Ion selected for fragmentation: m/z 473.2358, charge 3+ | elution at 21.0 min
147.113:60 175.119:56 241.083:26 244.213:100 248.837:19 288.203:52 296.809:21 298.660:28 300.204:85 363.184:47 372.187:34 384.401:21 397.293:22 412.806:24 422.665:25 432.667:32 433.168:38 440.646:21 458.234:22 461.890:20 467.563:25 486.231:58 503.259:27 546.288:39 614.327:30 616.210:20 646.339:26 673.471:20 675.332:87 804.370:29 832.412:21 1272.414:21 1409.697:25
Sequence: AREEKEEEELR
Posterior probability: 99%
Modifications: none
Formula: C57H96N18O24
Calculated mass: 1416.6845 Da
Precursor error: +0.8 ppm
Matched intensity: 43%
Bond coverage: 6 of 10
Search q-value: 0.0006
Species: Entamoeba histolytica
Assignments: 175.119 y1; 288.203 y2; 298.660 b5-H2O²⁺; 363.184 b6-H2O²⁺; 372.187 b6²⁺; 458.234 a4; 467.563 parent-NH3³⁺; 486.231 b4; 546.288 y4; 614.327 b5; 675.332 y5; 804.370 y6

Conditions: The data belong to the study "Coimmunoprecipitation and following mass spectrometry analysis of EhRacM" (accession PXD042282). organism=Entamoeba histolytica HM-1:IMSS. Protease used: trypsin. The instrument was Orbitrap Fusion Lumos.